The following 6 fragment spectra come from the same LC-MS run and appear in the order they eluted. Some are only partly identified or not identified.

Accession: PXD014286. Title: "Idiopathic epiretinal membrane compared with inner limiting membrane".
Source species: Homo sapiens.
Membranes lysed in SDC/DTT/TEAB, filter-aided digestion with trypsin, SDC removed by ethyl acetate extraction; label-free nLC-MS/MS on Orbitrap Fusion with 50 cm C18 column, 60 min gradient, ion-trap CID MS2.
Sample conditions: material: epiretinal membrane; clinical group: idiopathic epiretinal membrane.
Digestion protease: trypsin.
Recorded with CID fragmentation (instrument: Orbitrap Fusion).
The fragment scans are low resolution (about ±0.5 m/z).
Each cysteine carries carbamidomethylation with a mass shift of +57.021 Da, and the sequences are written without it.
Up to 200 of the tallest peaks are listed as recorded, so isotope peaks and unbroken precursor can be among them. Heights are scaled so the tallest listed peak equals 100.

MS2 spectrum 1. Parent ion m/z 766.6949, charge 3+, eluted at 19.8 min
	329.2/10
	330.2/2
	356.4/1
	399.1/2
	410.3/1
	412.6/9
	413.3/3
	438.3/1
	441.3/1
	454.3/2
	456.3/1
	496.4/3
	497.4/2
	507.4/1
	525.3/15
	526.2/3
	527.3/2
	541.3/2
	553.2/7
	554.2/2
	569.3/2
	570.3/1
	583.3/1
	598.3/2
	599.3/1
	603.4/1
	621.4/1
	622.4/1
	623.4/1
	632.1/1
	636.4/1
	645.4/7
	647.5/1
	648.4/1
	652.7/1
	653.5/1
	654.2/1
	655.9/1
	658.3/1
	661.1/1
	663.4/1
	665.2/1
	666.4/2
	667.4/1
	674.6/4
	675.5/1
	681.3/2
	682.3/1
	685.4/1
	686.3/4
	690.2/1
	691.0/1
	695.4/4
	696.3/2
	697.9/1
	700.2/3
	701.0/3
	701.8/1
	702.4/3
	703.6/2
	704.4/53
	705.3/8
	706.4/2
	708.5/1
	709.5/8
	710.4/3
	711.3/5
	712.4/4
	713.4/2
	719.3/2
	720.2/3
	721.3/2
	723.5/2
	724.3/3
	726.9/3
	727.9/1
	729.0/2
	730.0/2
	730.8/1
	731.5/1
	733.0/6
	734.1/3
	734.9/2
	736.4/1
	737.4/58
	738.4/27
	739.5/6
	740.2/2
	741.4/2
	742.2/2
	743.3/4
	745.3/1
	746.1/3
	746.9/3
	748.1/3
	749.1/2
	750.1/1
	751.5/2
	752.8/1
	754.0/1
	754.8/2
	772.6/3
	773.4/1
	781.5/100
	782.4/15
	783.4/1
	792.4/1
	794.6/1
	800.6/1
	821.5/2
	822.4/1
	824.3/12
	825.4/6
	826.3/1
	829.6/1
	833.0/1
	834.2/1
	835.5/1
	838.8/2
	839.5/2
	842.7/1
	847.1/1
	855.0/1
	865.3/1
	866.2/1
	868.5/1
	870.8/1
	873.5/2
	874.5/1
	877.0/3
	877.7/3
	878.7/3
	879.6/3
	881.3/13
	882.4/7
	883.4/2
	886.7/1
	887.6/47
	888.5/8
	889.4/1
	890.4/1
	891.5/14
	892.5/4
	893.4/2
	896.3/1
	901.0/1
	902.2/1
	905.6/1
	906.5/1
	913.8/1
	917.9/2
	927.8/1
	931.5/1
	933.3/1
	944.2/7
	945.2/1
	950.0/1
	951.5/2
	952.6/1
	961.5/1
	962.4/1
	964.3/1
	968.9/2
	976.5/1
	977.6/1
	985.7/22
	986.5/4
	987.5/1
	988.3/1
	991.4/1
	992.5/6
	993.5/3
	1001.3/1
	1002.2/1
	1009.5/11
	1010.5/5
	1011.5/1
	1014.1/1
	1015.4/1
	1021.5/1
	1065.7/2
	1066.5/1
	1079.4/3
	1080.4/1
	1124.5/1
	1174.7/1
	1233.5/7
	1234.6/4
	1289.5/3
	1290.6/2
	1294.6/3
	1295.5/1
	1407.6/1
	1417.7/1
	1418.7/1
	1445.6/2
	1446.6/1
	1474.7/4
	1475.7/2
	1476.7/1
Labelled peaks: [(329.2, "y3+ +GPR"), (541.3, "y5+ +PD"), (598.3, "y6+ +G"), (711.3, "y7+ +P[Oxidation]"), (824.3, "y8+ +P[Oxidation]"), (412.6, "y8++"), (881.3, "y9+ +G"), (1009.5, "y10+ +Q"), (1294.6, "y13+ +P[Oxidation]GD"), (704.4, "y14++ +P[Oxidation]"), (781.5, "y16++ +PG"), (887.6, "y18++ +PD"), (525.3, "b5+"), (737.4, "b7+ +PD"), (891.5, "b9+ +PG"), (1289.5, "b13+"), (645.4, "b13++"), (1474.7, "b15+ +QG"), (985.7, "b20++"), (873.5, "b9-H2O+"), (526.2, "b5+ iso1"), (599.3, "y6+ iso1"), (738.4, "b7+ iso1"), (825.4, "y8+ iso1"), (874.5, "b9-H2O+ iso1"), (882.4, "y9+ iso1"), (892.5, "b9+ iso1"), (1010.5, "y10+ iso1"), (1290.6, "b13+ iso1"), (1295.5, "y13+ iso1"), (1475.7, "b15+ iso1")]
Candidates:
1) APKDIPDPGP[Oxidation]P[Oxidation]GDQGP[Oxidation]P[Oxidation]GPDGPR	65%
2) APKDIPDP[Oxidation]GPP[Oxidation]GDQGP[Oxidation]P[Oxidation]GPDGPR	5%
Too few site-determining ions to place the modification firmly.

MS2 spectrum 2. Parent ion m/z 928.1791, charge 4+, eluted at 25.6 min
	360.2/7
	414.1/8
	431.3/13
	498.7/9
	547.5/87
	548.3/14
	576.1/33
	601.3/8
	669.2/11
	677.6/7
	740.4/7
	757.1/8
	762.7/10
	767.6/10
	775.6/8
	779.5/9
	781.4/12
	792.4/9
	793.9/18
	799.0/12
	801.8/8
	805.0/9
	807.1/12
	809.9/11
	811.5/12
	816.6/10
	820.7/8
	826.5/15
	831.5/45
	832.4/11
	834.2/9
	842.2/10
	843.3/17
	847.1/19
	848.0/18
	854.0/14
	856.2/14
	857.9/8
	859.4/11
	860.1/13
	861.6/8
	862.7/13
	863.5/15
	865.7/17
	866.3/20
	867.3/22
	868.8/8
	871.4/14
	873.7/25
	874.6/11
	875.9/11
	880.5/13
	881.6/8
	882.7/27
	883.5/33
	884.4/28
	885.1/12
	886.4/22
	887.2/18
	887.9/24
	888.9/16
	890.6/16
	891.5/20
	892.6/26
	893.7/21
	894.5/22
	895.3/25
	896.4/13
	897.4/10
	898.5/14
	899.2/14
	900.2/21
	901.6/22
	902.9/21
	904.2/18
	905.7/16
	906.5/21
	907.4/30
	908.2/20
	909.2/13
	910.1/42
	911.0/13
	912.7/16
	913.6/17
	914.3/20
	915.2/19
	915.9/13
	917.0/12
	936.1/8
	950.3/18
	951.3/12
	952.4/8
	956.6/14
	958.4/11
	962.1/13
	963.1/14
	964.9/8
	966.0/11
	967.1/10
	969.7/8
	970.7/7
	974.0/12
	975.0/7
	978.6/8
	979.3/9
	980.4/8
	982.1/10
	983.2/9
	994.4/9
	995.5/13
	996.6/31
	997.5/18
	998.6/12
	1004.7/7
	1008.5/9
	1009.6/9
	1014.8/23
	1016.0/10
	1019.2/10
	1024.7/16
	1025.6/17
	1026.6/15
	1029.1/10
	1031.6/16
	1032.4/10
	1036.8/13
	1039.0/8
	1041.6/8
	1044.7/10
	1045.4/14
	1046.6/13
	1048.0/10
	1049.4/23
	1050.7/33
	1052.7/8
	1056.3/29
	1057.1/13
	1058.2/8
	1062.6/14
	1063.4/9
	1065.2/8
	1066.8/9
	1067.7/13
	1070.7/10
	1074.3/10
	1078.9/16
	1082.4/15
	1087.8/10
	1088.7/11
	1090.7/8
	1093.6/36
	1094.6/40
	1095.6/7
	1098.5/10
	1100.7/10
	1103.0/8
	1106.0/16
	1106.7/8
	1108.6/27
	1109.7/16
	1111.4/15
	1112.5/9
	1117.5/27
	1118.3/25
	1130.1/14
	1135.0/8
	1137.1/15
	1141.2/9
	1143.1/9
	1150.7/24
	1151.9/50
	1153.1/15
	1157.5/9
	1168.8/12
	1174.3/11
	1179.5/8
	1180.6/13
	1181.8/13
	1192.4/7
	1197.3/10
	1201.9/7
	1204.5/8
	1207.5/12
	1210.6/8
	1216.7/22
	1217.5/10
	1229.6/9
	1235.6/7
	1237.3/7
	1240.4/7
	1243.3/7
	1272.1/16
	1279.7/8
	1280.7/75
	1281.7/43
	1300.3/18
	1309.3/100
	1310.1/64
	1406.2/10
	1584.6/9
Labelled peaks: [(360.2, "y3+ +GQR"), (431.3, "y4+ +A"), (601.3, "y6+ +GL"), (826.5, "y8+ +PQ"), (883.5, "y9+ +G"), (996.6, "y10+ +P[Oxidation]"), (1093.6, "y11+ +P"), (547.5, "y11++"), (1150.7, "y12+ +G"), (576.1, "y12++"), (1279.7, "y13+ +E"), (894.5, "b10+"), (974.0, "b21++"), (1180.6, "b26++"), (1280.7, "b28++ +AE"), (1309.3, "b29++ +G"), (964.9, "b21-H2O++"), (831.5, "b18++ or y26+++"), (1031.6, "b22++ or b12-NH3+"), (1151.9, "b25++ or y37+++"), (997.5, "y10+ iso1")]
Candidates:
1) AGEP[Oxidation]GLQGPAGPP[Oxidation]GEKGEP[Oxidation]GDDGPSGAEGPP[Oxidation]GPQGLAGQR	55%

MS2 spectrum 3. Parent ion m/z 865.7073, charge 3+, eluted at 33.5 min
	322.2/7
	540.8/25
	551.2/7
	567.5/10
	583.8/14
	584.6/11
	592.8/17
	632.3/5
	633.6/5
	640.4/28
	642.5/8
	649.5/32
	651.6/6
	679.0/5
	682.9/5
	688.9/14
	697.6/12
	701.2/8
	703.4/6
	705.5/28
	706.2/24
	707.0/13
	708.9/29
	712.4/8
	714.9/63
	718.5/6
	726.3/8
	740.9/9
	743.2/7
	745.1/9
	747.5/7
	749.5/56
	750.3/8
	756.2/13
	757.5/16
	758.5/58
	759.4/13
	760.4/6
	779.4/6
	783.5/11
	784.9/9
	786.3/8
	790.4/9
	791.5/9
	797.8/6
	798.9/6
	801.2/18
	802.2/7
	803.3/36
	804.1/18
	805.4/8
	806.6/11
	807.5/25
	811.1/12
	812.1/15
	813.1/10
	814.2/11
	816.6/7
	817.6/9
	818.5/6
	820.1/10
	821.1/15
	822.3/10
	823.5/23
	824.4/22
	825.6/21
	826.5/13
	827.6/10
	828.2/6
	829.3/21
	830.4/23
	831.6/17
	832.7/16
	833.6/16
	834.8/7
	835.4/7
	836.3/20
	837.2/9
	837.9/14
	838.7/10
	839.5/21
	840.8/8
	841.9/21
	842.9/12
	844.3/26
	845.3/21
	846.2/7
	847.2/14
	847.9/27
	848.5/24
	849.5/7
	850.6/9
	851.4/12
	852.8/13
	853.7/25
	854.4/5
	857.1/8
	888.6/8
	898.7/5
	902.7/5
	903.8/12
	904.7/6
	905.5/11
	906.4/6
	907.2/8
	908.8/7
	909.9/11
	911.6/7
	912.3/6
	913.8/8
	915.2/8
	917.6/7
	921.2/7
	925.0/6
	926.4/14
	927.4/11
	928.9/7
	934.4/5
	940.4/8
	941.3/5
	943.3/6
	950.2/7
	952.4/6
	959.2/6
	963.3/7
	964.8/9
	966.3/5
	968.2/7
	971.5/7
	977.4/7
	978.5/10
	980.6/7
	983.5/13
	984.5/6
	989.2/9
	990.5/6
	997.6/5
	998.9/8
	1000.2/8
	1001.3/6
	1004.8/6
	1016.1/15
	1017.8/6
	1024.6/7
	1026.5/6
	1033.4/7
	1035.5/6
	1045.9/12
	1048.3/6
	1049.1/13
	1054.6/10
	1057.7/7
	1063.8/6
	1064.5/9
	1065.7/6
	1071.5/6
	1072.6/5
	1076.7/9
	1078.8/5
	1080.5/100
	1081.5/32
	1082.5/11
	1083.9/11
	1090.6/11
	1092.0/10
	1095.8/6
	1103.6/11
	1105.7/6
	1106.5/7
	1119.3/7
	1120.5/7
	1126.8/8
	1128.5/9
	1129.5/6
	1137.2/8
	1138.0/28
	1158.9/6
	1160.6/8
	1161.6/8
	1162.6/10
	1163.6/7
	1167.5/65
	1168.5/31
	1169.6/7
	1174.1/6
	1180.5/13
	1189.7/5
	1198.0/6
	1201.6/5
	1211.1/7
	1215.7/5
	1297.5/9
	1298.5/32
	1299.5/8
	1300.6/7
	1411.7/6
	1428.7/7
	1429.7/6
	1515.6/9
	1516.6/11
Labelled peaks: [(322.2, "y2+ +FR"), (839.5, "y6+"), (926.4, "y7+ +S"), (983.5, "y8+ +G"), (1080.5, "y9+ +P"), (1167.5, "y10+ +S"), (1298.5, "y11+ +M"), (814.2, "b8+"), (592.8, "b13++"), (1297.5, "b14+ +L"), (649.5, "b14++"), (1428.7, "b15+ +M"), (714.9, "b15++"), (1515.6, "b16+ +S"), (758.5, "b16++"), (749.5, "b16-H2O++"), (984.5, "y8+ iso1"), (1081.5, "y9+ iso1"), (1168.5, "y10+ iso1"), (1299.5, "y11+ iso1"), (1429.7, "b15+ iso1")]
Candidates:
1) M[Oxidation]HTGAGDQGGGQALMSPGSCLEDFR	85%
Modified residues: oxidation on M1 | Chemical formula: C104H163N33O39S3 | Precursor mass error: +2.0 ppm | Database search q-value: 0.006

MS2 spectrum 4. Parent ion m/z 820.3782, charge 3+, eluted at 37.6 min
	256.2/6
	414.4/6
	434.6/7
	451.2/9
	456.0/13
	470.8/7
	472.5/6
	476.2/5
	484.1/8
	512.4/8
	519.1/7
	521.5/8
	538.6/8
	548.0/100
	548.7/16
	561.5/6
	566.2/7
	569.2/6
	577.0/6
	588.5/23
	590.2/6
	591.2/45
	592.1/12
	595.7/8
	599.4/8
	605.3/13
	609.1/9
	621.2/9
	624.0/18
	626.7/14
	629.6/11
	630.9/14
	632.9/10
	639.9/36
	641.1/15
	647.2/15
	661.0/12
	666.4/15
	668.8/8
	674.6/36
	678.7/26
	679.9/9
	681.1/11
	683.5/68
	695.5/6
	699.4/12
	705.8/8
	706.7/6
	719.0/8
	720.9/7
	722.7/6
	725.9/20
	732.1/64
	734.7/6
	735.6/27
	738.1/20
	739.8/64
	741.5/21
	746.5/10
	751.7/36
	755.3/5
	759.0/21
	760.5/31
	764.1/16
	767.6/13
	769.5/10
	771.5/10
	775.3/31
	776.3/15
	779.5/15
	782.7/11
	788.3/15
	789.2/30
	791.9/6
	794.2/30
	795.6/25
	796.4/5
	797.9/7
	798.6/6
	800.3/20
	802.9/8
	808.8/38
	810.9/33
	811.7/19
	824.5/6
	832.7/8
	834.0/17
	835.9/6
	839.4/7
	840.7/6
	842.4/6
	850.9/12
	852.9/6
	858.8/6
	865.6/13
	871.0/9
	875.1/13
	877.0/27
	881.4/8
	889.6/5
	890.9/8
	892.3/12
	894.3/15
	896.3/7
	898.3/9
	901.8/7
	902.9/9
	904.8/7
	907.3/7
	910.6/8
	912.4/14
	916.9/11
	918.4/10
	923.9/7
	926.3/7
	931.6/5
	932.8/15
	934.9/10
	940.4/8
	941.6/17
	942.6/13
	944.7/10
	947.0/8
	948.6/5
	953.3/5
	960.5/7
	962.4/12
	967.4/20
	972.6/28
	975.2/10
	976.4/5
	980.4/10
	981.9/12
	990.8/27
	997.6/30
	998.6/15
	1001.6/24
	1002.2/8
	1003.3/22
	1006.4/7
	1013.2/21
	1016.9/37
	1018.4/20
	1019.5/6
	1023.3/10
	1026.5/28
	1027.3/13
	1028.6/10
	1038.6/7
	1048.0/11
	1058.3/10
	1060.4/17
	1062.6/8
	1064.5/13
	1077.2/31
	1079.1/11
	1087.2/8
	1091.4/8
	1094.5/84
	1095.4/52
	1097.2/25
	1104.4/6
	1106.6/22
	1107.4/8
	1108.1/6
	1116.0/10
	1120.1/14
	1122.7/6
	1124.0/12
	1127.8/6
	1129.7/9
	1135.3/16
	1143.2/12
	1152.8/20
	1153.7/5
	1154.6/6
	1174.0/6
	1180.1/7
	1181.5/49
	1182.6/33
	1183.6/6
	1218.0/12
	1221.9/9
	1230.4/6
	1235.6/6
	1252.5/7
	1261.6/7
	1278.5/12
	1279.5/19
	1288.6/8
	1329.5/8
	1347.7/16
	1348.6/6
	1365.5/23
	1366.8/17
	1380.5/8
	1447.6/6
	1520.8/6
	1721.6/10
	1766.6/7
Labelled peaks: [(451.2, "y3+ +EFR"), (940.4, "y7+"), (997.6, "y8+ +G"), (1181.5, "y10+ +SP"), (591.2, "y10++"), (1252.5, "y11+ +A"), (719.0, "y13++ +AL"), (1062.6, "y21++"), (1023.3, "b11+"), (1278.5, "b14+ +ALA"), (639.9, "b14++"), (732.1, "b16++ +SP"), (760.5, "b17++ +G"), (1143.2, "b23++"), (980.4, "y8-NH3+"), (1006.4, "b11-NH3+"), (548.0, "b12++ or y9++"), (674.6, "b15-H2O++ or y12-H2O++"), (683.5, "y12++ or b15++"), (1094.5, "y9+ or b12+"), (1365.5, "b15+ or y12+"), (1182.6, "y10+ iso1")]
Candidates:
1) FTSAGSEGTGQALASPGSCLEEFR	90%
Modified residues: only the fixed ones | Chemical formula: C103H159N29O39S | Precursor mass error: +2.3 ppm | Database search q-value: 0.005

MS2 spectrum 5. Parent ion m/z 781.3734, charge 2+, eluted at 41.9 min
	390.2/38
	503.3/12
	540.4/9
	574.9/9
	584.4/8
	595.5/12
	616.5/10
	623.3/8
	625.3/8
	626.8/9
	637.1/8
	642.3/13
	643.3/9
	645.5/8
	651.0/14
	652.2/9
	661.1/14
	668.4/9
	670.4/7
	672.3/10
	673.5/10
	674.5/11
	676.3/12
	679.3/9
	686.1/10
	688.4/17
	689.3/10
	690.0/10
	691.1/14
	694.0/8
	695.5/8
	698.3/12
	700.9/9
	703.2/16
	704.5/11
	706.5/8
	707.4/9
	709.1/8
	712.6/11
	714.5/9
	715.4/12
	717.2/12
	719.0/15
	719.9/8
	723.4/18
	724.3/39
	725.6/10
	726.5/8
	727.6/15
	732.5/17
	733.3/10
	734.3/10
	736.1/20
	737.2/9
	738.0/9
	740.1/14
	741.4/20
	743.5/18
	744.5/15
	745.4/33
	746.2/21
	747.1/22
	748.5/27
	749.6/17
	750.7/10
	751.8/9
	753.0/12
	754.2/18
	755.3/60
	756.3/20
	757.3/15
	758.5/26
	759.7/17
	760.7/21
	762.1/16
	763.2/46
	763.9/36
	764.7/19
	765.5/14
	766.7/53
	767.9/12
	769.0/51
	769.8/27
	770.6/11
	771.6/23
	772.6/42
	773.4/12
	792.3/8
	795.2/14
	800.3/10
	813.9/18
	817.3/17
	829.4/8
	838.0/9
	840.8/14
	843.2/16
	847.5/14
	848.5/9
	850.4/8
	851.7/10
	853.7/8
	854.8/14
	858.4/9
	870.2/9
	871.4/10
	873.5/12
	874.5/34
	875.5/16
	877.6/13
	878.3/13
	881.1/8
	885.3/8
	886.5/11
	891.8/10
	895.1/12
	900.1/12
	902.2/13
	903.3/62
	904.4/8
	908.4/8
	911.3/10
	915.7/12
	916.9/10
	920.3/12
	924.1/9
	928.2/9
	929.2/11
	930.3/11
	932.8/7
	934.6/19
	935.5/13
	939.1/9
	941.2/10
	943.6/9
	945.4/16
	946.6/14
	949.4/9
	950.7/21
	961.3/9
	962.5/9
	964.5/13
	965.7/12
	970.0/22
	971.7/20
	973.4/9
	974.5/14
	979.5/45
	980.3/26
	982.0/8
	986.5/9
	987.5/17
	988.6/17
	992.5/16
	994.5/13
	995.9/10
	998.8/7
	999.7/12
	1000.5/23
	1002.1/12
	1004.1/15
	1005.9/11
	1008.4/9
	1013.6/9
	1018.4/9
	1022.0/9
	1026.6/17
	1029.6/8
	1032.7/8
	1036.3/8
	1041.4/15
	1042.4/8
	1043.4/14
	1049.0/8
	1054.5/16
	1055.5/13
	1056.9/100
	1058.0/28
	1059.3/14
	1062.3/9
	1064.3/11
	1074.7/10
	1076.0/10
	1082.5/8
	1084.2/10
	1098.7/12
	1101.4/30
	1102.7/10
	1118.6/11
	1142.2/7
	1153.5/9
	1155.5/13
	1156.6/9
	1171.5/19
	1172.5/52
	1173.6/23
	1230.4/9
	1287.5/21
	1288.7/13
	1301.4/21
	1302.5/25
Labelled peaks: [(390.2, "y3+ +DQK"), (503.3, "y4+ +I"), (745.4, "y6+ +Q[Deamidated]L"), (874.5, "y7+ +E"), (987.5, "y8+ +L"), (1101.4, "y9+ +N"), (817.3, "b7+"), (1059.3, "b9+ +Q[Deamidated]L"), (1172.5, "b10+ +I"), (1287.5, "b11+ +D"), (670.4, "b6-H2O+"), (772.6, "precursor-H2O++"), (875.5, "y7+ iso1"), (1173.6, "b10+ iso1")]
Candidates:
1) MEAENLEQ[Deamidated]LIDQK	95%
Modified residues: deamidation on Q8 | Chemical formula: C65H108N16O26S | Precursor mass error: -1.2 ppm | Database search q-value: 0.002

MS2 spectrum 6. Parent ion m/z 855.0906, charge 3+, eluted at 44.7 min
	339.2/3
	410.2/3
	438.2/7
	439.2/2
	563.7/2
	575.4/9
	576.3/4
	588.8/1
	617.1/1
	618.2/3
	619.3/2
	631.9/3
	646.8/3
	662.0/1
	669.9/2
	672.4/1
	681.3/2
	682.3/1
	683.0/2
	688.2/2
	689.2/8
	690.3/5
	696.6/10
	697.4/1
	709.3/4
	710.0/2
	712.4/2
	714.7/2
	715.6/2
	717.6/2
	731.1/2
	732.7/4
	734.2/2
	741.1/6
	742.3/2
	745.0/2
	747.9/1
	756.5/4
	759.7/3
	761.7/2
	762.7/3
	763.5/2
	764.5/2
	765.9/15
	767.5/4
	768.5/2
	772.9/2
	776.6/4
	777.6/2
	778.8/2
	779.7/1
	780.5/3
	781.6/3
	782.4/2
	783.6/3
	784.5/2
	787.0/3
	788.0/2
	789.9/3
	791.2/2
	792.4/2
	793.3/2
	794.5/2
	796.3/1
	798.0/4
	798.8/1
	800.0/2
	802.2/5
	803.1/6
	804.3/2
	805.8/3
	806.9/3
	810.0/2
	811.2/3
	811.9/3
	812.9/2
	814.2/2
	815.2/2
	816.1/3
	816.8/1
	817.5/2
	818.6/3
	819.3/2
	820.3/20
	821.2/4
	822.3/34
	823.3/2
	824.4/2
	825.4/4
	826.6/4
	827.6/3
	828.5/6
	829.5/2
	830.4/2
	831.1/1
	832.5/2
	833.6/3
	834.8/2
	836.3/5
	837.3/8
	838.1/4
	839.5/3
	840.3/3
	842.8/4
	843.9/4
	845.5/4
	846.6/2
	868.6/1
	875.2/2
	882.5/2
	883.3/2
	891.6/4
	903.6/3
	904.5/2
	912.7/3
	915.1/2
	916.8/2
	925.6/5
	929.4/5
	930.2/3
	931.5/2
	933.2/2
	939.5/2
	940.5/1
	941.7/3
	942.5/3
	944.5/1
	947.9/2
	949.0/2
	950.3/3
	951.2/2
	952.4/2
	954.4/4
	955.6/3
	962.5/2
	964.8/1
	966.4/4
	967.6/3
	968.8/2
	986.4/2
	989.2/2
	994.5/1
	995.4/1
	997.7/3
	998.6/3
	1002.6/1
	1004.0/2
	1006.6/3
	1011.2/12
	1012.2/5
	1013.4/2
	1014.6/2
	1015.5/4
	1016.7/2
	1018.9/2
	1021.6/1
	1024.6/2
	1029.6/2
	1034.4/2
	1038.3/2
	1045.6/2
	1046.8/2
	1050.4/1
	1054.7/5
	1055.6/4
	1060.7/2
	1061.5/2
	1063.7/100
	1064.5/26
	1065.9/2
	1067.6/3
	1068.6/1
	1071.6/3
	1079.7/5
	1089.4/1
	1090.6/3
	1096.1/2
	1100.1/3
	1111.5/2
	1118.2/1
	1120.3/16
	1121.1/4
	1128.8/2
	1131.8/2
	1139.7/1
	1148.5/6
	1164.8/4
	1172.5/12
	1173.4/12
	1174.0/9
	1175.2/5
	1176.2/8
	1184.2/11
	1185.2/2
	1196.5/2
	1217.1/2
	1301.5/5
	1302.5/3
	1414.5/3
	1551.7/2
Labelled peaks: [(1172.5, "y9+"), (1301.5, "y10+ +E"), (1414.5, "y11+ +I"), (1063.7, "y18++"), (1120.3, "y19++ +I"), (1184.2, "y20++ +Q"), (822.3, "y21+++ +P"), (438.2, "b4+"), (575.4, "b11++"), (696.6, "b13++ +IE"), (765.9, "b20+++"), (820.3, "b21+++ +Y"), (439.2, "b4+ iso1"), (1302.5, "y10+ iso1")]
Candidates:
1) VPQIPFGSSVHIEPYTELYHYS	99%
Modified residues: none | Chemical formula: C121H171N27O35 | Precursor mass error: +2.7 ppm | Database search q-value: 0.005